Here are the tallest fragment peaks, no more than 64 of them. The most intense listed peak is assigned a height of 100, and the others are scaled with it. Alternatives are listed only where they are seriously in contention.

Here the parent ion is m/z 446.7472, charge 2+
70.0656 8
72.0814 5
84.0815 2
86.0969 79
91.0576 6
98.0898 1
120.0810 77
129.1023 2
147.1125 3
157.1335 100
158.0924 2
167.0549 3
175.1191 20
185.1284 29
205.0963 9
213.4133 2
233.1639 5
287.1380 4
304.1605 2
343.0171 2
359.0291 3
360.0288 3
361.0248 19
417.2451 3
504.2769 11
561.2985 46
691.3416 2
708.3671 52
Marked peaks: 175.1191 [y1+]; 304.1605 [y2+]; 417.2451 [y3+]; 504.2769 [y4+]; 561.2985 [y5+]; 708.3671 [y6+]; 185.1284 [b2+]; 158.0924 [y1-NH3+]; 287.1380 [y2-NH3+]; 691.3416 [y6-NH3+]; 157.1335 [a2+]; 205.0963 [int FG]; 86.0969 [Imm-L/I]; 120.0810 [Imm-F]
Peptide call: ALFGSIER, probability 0.99
Modifications: none | Intensity explained: 87% | Order not shown by the fragments: A1-L2

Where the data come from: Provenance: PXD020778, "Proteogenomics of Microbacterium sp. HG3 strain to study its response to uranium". organism=Microbacterium sp. The sample: strain: HG3. Protease used: trypsin. MS/MS acquired on Q Exactive HF.